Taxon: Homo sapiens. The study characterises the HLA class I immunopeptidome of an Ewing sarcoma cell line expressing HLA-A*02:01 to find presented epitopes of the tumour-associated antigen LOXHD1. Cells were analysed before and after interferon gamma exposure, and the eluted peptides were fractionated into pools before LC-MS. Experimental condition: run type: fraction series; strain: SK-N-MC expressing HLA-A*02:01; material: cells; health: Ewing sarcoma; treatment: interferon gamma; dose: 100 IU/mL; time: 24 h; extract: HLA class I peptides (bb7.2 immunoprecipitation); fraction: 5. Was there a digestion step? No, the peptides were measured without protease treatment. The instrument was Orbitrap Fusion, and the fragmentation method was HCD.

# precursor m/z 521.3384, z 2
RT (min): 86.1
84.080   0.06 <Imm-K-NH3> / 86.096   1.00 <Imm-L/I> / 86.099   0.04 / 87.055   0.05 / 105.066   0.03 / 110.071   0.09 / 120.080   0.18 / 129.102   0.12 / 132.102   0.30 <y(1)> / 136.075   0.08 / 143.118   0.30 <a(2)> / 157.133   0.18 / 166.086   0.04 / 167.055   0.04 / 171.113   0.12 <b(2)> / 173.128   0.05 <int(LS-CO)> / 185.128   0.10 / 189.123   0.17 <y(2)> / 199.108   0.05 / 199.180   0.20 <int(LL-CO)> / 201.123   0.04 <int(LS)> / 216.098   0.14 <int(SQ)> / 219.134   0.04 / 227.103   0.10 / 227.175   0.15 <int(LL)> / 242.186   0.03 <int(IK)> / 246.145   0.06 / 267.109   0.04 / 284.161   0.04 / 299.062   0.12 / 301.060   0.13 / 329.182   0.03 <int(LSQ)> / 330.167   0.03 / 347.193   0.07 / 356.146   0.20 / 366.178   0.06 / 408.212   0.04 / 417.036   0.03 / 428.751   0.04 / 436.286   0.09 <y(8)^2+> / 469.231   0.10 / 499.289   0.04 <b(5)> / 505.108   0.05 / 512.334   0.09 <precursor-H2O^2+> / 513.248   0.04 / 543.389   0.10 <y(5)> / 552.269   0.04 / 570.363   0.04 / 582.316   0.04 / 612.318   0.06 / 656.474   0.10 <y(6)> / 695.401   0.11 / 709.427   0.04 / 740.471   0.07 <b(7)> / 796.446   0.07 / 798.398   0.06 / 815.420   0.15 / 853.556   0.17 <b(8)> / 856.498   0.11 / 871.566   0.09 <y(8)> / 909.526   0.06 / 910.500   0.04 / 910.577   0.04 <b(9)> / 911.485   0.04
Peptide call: GLSQIKLLGL, 99%
Calculated monoisotopic mass: 1040.6594 Da | Share of listed intensity explained: 53% | Bond coverage: 6 of 9 | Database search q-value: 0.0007 | Source protein: Dual E2 ubiquitin-conjugating enzyme/E3 ubiquitin-protein ligase BIRC6 (BIRC6, Q9NR09) | Residues: 3292-3301 | Stretches of unproven order: G1-L2, S3-Q4, K6-L7